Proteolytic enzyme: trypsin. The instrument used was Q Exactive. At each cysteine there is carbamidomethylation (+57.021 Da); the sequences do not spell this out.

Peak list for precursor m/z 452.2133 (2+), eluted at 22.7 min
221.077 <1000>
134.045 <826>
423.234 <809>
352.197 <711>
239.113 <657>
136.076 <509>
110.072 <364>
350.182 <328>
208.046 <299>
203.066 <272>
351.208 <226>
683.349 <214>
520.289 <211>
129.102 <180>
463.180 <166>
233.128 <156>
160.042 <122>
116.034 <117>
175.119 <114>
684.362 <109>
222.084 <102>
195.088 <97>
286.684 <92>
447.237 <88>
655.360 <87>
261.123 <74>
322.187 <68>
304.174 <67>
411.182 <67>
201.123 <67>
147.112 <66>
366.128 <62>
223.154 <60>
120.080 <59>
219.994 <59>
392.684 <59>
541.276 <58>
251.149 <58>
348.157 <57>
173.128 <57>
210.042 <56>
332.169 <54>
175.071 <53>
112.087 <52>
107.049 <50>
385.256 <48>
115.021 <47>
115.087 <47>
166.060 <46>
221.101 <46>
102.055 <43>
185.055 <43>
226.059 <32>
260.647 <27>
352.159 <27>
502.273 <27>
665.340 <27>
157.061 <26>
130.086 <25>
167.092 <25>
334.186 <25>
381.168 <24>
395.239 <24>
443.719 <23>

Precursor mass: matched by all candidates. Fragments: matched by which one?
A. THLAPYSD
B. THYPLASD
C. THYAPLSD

(A)

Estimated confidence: secure, 99%
Matched peaks:
| m/z | ion |
|---|---|
| 221.08 | y2 |
| 134.05 | y1 |
| 423.23 | b4 |
| 352.20 | b3 |
| 239.11 | b2 |
| 136.08 | immonium Y |
| 110.07 | immonium H |
| 203.07 | y2-H2O |
| 683.35 | b6 |
| 520.29 | b5 |
| 463.18 | y4-H2O |
| 233.13 | int(PY-CO) |
| 116.03 | y1-H2O |
| 655.36 | a6 |
| 261.12 | int(PY) |
| 322.19 | int(HLA) |
| 366.13 | y3-H2O |
| 223.15 | int(HL-CO) |
| 392.68 | y7-H2O^2+ |
| 251.15 | int(HL) |
| 348.16 | int(PYS) |
| 221.10 | b2-H2O |
| 260.65 | b5^2+ |
| 502.27 | b5-H2O |
| 665.34 | b6-H2O |
| 334.19 | b3-H2O |
| 395.24 | a4 |